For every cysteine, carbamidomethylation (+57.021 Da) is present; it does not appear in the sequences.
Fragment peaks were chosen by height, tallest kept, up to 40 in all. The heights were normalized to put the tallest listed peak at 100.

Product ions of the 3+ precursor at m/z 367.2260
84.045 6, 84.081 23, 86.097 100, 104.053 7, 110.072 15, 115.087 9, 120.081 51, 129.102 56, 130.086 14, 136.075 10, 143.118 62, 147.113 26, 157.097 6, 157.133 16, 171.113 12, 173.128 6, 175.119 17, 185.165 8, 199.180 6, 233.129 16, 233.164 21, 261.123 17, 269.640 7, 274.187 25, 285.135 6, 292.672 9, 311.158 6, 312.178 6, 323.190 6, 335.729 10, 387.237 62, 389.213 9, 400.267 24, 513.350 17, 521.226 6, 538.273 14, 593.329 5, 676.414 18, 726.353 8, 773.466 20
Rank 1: AVGVPYIPRK
Confidence: 99%
Runners-up: -
Mods: none
Chemical formula: C52H86N14O12
Precursor error: +1.1 ppm
Share of listed intensity explained: 64%
Bonds covered: 6 of 9
Protein: Lipocalin/cytosolic fatty-acid binding domain-containing protein (103316662, A0A7M7QQ99)
Stretches of unproven order: A1-V2, G3-V4, P8-R9
Assignments:
* 86.097 = L/I immonium
* 143.118 = a_2+
* 387.237 = y_6++
* 129.102 = y_1-H2O+
* 147.113 = y_1+
* 400.267 = y_3+
* 84.081 = K-NH3 immonium
* 773.466 = y_6+
* 676.414 = y_5+
* 513.350 = y_4+
* 261.123 = internal PY
* 233.129 = internal PY-CO
* 130.086 = y_1-NH3+
* 171.113 = b_2+
* 136.075 = Y immonium
* 157.097 = internal VG

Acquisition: Derived from Nasonia vitripennis. The protease here was trypsin. Data acquired on Q Exactive HF.